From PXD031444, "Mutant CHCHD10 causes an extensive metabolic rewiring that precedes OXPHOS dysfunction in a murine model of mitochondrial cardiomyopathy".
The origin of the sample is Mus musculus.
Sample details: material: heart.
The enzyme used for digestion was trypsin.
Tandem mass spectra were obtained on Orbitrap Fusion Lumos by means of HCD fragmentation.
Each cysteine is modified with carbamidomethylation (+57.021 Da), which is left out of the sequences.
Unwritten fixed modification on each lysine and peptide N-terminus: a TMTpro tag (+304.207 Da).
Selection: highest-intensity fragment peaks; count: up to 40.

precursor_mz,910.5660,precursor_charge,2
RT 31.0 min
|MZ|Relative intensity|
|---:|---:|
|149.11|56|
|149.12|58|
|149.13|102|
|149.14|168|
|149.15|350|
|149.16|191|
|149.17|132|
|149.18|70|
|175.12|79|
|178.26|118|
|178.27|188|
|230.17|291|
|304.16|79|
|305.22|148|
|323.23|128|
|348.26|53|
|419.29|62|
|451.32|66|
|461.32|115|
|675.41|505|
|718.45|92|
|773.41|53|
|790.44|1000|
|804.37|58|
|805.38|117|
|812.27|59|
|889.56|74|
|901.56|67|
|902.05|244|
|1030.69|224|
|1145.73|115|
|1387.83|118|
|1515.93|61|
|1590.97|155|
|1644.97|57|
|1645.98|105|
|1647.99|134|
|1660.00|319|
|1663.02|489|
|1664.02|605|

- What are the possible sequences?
  RVDDFKK, probability 0.90

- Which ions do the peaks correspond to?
  * 305.22 = cleaved tag
* 451.32 = y1
* 461.32 = b1
* 675.41 = b3
* 773.41 = b4-NH3
* 790.44 = b4
* 901.56 = parent-H2O++
* 902.05 = parent-NH3++
* 1030.69 = y3
* 1145.73 = y4

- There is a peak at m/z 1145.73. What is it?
  Ion: y4. m/z: 1145.73. Corresponds to the last 4 residues (DFKK), charge 1+.

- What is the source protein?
  Caveolae-associated protein 1 (Cavin1, O54724), residues 230 to 236.

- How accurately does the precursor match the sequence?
  With a calculated m/z of 910.5642, the error comes to +2.0 ppm.

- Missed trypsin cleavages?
  2 skipped, after R1 and K6.